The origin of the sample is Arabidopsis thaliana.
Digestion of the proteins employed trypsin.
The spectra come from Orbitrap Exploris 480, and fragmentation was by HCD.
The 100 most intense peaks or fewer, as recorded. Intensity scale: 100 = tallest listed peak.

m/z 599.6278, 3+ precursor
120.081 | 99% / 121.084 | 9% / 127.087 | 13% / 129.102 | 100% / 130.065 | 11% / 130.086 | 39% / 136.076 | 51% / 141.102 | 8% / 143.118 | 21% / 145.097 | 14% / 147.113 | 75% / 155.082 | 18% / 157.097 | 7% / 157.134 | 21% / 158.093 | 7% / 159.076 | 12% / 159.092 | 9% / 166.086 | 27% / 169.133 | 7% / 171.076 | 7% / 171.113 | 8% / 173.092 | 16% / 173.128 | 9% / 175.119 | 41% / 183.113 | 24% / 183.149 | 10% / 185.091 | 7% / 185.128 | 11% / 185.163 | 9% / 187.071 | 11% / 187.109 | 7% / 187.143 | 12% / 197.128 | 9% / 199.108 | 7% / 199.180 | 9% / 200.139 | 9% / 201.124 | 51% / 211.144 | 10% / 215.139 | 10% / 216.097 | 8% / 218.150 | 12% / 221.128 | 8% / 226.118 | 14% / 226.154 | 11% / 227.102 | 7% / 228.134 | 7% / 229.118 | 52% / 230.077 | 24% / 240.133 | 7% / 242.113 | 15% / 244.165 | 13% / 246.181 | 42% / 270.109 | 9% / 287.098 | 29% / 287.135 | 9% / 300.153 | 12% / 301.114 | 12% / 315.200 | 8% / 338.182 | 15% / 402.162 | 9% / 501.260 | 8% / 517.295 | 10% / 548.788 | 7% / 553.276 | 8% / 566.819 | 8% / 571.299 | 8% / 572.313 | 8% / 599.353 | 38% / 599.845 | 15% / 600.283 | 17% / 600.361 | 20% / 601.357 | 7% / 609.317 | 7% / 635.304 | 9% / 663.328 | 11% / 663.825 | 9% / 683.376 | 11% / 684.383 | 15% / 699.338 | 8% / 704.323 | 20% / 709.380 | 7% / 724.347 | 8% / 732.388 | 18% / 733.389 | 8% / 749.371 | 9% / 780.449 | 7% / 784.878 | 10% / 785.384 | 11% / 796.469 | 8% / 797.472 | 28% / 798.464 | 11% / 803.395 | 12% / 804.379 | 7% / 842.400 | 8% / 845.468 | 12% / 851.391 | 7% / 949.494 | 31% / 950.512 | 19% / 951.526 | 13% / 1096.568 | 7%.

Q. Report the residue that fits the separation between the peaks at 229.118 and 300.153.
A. Gap 71.035: alanine (A), residue mass 71.037.

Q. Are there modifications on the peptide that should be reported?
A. No, none to report.

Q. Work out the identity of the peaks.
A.
147.113 → y1
246.181 → y2
609.317 → y5
724.347 → y6
949.494 → y8
1096.568 → y9
548.788 → y9²⁺
663.328 → y11²⁺
749.371 → y13²⁺
784.878 → y14²⁺
842.400 → y15²⁺
229.118 → b2
300.153 → b3
129.102 → y1-H2O
130.086 → y1-NH3
201.124 → a2
287.135 → internal TAN
301.114 → internal AND
402.162 → internal TAND
704.323 → internal PKDTFD
120.081 → immonium F
121.084 → immonium F isotope
663.825 → y11²⁺ isotope
785.384 → y14²⁺ isotope

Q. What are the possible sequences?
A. LDATANDFPKDTFDVK
Estimated probability: 0.98